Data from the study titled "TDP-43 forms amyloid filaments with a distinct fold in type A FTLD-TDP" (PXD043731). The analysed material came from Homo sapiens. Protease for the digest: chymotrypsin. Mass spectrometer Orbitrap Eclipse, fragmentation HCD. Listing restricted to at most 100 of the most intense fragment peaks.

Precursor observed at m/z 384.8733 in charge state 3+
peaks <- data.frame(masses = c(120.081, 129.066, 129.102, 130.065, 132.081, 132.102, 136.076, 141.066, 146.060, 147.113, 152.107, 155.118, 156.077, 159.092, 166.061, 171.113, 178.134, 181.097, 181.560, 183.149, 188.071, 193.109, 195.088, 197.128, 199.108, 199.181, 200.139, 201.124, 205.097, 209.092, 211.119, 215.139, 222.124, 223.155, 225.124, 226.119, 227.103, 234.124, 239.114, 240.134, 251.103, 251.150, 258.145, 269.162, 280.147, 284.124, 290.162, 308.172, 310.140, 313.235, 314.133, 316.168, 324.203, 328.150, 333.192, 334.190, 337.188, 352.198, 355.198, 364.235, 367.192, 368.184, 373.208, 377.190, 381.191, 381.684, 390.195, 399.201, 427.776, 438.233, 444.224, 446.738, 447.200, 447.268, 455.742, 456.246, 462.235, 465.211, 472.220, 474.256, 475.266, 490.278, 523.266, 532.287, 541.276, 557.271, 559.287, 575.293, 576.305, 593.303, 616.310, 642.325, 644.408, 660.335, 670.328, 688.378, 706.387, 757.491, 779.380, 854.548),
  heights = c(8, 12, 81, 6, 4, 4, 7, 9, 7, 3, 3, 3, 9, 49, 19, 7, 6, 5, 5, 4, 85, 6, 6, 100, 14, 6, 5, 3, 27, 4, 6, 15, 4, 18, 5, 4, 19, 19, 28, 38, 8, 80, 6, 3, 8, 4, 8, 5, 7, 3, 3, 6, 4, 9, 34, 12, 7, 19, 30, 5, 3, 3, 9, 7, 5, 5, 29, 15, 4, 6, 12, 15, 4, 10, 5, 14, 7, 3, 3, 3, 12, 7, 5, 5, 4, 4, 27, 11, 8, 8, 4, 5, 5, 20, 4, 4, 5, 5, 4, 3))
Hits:
* ELLHTPEKW: 0.99
PTMs: none | Intensity explained: 33% | Bond coverage: 7 of 8 | Taxon: Homo sapiens | Neutral mass: 1151.598 Da
Labelled peaks:
y1+ 205.097
y2+ 333.192
y3+ 462.235
y4+ 559.287
y4++ 280.147
y5+ 660.335
y6++ 399.201
y7++ 455.742
y2-NH3+ 316.168
y3-H2O+ 444.224
y4-H2O+ 541.276
y5-H2O+ 642.325
y6-H2O+ 779.380
y6-H2O++ 390.195
y7-H2O++ 446.738
b2-H2O+ 225.124
b4-H2O+ 475.266
b6-H2O++ 337.188
a2+ 215.139
int TPE-H2O 310.140
int TPE 328.150
int LHT-H2O 334.190
int LHT 352.198
int PEK 355.198
int LLH 364.235
int TPEK 456.246
int HTPE 465.211
imm W 159.092